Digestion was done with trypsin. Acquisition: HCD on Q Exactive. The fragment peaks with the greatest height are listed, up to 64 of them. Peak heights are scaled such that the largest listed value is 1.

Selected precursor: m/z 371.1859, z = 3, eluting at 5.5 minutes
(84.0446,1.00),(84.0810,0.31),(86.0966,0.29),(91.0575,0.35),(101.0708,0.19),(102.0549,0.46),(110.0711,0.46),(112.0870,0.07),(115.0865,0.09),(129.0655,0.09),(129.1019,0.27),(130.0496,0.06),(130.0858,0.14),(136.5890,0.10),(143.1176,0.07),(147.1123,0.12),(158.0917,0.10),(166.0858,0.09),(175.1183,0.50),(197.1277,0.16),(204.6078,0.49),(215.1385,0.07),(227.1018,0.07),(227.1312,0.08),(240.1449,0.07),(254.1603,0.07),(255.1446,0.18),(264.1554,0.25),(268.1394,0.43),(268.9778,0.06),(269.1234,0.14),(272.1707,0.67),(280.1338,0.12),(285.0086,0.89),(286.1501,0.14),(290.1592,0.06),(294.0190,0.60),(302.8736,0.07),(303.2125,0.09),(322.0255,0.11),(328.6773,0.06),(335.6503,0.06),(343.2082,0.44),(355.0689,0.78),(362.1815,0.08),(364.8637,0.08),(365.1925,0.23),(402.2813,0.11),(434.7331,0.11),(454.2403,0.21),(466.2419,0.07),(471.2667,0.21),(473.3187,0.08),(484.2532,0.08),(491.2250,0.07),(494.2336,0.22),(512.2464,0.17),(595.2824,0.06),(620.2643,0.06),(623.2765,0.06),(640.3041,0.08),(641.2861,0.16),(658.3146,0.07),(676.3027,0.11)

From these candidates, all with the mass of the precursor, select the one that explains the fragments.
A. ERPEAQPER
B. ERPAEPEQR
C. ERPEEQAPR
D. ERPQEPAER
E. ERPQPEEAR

Option C: ERPEEQAPR.

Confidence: 0.99
Ions assigned: {"E-18 immonium": 84.0446, "Q immonium": 101.0708, "a1": 102.0549, "R-17 immonium": 112.0870, "y2^2": 136.5890, "y1-17": 158.0917, "y1": 175.1183, "y2-18": 254.1603, "y2-17": 255.1446, "b2-18": 268.1394, "b2-17": 269.1234, "y2": 272.1707, "b2": 286.1501, "y3": 343.2082, "b3-18": 365.1925, "y4-17": 454.2403, "y4": 471.2667, "a4": 484.2532, "b4-18": 494.2336, "b4": 512.2464, "b5-18": 623.2765, "b5": 641.2861}